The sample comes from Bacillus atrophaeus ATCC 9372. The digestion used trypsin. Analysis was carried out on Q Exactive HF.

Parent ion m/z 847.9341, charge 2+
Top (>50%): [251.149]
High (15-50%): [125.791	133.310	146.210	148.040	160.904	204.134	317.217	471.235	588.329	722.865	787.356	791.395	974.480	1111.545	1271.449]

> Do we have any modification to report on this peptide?
No, none.

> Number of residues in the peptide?
A total of 16 residues.

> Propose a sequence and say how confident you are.
LHYGIHGTNNPSSIGK (prob. 99%)

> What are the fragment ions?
[(204.134, "y2"), (251.149, "b2"), (317.217, "y3"), (471.235, "b4"), (588.329, "y6"), (722.865, "y14^2+"), (791.395, "y15^2+"), (974.480, "y10"), (1111.545, "y11")]

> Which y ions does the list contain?
y2, y3, y6, y10, y11, y14 and y15.